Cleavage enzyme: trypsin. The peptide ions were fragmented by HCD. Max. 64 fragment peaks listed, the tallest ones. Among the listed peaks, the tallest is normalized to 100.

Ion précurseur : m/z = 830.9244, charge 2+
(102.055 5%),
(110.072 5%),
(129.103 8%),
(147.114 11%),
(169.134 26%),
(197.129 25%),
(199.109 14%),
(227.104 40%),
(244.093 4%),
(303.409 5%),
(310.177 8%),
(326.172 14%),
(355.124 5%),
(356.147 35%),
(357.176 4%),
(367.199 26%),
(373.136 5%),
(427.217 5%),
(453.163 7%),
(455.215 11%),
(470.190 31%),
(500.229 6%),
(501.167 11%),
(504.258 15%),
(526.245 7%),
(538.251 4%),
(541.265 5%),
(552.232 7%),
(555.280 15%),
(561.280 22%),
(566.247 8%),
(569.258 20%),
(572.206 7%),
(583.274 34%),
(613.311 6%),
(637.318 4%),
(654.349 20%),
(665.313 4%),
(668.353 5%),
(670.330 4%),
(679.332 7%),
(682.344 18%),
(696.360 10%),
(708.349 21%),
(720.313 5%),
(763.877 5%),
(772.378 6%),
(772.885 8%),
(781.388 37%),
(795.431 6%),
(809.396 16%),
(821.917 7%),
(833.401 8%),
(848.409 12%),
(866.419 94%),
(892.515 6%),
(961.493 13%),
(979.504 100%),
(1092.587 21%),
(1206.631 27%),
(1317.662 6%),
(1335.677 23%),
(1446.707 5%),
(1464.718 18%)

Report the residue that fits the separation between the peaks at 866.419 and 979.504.
The two peaks differ by 113.085; this matches leucine or isoleucine (L/I), residue mass 113.084.

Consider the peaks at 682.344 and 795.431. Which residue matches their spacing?
Subtraction gives 113.087, which matches the residue mass of leucine or isoleucine (L/I) (113.084).

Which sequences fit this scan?
1) VPEENILGTFGHGYK: 99%

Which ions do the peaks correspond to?
y1	147.114
y2	310.177
y3	367.199
y4	504.258
y5	561.280
y6	708.349
y7	809.396
y8	866.419
y9	979.504
y10	1092.587
y11	1206.631
y12	1335.677
y13	1464.718
y14^2	781.388
b2	197.129
b3	326.172
b4	455.215
b5	569.258
b6	682.344
b7	795.431
y1-18	129.103
y8-18	848.409
y9-18	961.493
y12-18	1317.662
y13-18	1446.707
y14-18^2	772.378
b5-17	552.232
b6-17	665.313
a2	169.134
a4	427.217
a5	541.265
a6	654.349
parent-18^2	821.917
internal-PE-28	199.109
internal-PE	227.104
internal-EN	244.093
internal-EEN-18	355.124
internal-PEE	356.147
internal-ENI	357.176
internal-EEN	373.136
internal-PEEN	470.190
internal-PEENI	583.274
internal-PEENIL	696.360
imm. E	102.055
imm. H	110.072
y14-18^2 13C	772.885